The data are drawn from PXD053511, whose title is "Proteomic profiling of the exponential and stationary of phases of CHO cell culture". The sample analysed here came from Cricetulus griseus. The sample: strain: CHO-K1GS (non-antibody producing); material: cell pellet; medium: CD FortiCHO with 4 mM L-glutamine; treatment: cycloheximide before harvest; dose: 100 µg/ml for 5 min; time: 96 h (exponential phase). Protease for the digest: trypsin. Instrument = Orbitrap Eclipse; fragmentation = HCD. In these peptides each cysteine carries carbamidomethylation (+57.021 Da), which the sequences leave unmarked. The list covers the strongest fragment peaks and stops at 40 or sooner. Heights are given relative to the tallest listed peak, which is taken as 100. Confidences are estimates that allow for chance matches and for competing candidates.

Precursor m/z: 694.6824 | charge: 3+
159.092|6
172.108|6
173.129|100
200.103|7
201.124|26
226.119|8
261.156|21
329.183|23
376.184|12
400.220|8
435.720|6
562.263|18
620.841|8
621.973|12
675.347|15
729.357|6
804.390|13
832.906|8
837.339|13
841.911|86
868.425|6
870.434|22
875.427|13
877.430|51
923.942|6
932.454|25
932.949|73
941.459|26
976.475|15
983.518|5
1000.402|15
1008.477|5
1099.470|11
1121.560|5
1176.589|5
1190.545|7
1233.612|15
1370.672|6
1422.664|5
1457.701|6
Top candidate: SIQAPQSHGSLTAELWDNK [very high, 99%]
Modified residues: none
Theoretical neutral mass: 2081.0178 Da
Precursor error: +3.6 ppm
Bonds covered: 14 of 18
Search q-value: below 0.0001
Source protein: Protein PRRC2C isoform X2 (Prrc2c, A0A9J7JSD1)
Protein positions: 1947-1965
Taxon: Cricetulus griseus
Measured neutral mass: 2081.025 Da
Order not fixed by the main ion series: S1-I2, P5-Q6, S10-L11, N18-K19
Peak annotations: 159.092 -> imm W, 172.108 -> QA-CO internal, 173.129 -> a2, 200.103 -> QA internal, 201.124 -> b2, 226.119 -> PQ internal, 261.156 -> y2, 329.183 -> b3, 376.184 -> y3, 400.220 -> b4, 562.263 -> y4, 675.347 -> y5, 729.357 -> y13++, 804.390 -> y6, 832.906 -> y15-H2O++, 841.911 -> y15++, 868.425 -> y16-H2O++, 875.427 -> y7, 877.430 -> y16++, 932.454 -> y17-H2O++, 932.949 -> y17-NH3++, 941.459 -> y17++, 976.475 -> y8, 1176.589 -> y10, 1233.612 -> y11, 1370.672 -> y12, 1457.701 -> y13